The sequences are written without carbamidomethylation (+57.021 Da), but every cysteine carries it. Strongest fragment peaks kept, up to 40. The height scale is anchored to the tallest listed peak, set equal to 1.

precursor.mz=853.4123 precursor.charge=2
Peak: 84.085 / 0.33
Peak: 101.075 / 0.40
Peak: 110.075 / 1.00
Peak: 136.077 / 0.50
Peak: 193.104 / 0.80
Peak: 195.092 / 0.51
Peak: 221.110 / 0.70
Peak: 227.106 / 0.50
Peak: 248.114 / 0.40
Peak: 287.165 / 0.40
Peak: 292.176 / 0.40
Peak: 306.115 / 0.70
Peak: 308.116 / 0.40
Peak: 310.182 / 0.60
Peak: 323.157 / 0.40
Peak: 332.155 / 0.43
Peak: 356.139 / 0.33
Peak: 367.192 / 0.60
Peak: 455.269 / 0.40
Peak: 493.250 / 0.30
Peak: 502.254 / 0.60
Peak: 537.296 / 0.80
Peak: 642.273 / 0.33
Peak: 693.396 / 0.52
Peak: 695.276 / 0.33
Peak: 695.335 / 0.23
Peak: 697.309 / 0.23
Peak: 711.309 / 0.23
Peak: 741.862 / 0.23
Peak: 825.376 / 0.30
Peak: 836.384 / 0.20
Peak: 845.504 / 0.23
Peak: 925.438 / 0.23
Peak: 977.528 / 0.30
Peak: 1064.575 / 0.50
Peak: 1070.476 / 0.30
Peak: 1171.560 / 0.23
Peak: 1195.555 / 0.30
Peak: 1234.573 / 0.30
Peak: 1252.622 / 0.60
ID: STQHGMSNGLGVGIGYK [uncertain]; or STQHGMSNGLGVGLGYK [uncertain]
Leucine and isoleucine cannot be told apart here.
Observed mass: 1704.810 Da
Interpreted peaks (first sequence):
y5: 537.296
y3: 367.192
y2: 310.182
y13: 1252.622
y7: 693.396
imm Y: 136.077
y11: 1064.575
b6: 642.273
b11: 1070.476
y10: 977.528

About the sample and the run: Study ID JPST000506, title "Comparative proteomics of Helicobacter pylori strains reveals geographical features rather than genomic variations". The study profiles the whole proteomes of 7 Helicobacter pylori strains by LC-MS/MS. It searches the data against a non-redundant tryptic peptide database built from 52 sequenced H. pylori genomes, so that strains without a sequenced genome can also be analysed. Strains are clustered by proteome profile and compared with genome-based clustering, and phosphorylation sites are identified. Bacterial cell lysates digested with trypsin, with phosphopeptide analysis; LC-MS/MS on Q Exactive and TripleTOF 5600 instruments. The protease here was trypsin.